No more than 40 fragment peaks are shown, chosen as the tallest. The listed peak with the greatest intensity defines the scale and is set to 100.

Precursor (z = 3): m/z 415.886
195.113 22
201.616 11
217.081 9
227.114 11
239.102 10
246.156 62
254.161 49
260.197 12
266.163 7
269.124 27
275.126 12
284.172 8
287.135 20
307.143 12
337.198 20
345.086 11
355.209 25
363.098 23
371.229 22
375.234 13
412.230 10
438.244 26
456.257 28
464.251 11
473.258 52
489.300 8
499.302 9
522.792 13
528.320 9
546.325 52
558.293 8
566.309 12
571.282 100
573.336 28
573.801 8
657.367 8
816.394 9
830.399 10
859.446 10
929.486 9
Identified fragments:
mz,ion
260.197,y(2)
489.300,y(4)
546.325,y(5)
254.161,b(2)
355.209,b(3)
456.257,b(4)
571.282,b(5)
371.229,y(3)-NH3
337.198,b(3)-H2O
438.244,b(4)-H2O
217.081,int TD
269.124,int GTQ-H2O
287.135,int GTQ
Likeliest peptide: RPTTDEGTQLK
Chance of being right: 99%
Not ruled out: none
Modifications: none | Elemental formula: C51H88N16O20 | Calculated mass: 1244.6361 Da | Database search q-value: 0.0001 | Species: Leishmania mexicana

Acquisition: This sample is of Leishmania mexicana MHOM/GT/2001/U1103 origin. Recorded for this sample: strain: MHOM/GT/2001/U1103 Cas9 T7; material: flagellar skeletons (axonemes) of promastigotes; genotype: parental (Cas9 T7); extract: detergent- and salt-insoluble flagellar skeleton fraction. Protease used: trypsin. Acquisition: HCD on Q Exactive.